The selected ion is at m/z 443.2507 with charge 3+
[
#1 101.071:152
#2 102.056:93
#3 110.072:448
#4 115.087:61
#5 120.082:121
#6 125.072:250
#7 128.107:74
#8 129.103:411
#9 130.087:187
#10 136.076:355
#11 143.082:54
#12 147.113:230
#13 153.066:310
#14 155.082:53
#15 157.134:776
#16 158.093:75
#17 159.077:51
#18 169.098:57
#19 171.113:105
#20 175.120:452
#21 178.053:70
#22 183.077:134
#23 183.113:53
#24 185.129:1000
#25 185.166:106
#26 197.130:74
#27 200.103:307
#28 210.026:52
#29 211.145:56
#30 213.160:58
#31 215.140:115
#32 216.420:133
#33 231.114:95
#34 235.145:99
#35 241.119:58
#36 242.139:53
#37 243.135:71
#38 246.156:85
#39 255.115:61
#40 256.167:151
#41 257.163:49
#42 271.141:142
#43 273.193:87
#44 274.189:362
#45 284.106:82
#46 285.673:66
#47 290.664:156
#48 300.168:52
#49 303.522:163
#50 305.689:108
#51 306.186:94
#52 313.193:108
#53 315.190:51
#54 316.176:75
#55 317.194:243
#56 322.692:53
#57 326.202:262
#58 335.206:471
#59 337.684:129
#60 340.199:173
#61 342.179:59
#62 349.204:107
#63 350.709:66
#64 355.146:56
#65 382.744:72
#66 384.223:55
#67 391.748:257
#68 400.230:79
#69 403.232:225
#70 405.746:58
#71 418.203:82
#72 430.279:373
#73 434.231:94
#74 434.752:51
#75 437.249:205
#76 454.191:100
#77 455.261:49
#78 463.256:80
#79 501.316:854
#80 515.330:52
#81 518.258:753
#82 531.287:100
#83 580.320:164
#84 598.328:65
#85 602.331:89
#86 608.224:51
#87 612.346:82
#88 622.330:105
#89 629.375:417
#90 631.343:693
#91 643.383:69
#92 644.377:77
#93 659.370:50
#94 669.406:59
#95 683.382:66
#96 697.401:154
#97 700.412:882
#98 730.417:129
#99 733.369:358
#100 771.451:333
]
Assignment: DRKPTVIDEVR, more likely than not; else DRKPTVLDEVR, less likely
I/L variants: identical fragment masses.
Fragment annotation, taking the likeliest candidate: 175.120 [y1] | 274.189 [y2] | 403.232 [y3] | 518.258 [y4] | 631.343 [y5] | 316.176 [y5++] | 730.417 [y6] | 400.230 [b3] | 598.328 [b5] | 697.401 [b6] | 349.204 [b6++] | 405.746 [b7++] | 463.256 [b8++] | 158.093 [y1-NH3] | 257.163 [y2-NH3] | 580.320 [b5-H2O] | 290.664 [b5-H2O++] | 340.199 [b6-H2O++] | 669.406 [a6] | 437.249 [prec-H2O+++] | 102.056 [immonium E]

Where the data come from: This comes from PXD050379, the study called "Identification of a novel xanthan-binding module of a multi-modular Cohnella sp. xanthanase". Sample origin: Cohnella sp. Sample conditions: strain: 56 VKM B-36720; genome: JAZDQE000000000; material: culture supernatant (secretome); extract: in-gel tryptic digest. Enzyme used for proteolysis: trypsin. Which instrument and fragmentation? Q Exactive HF and HCD.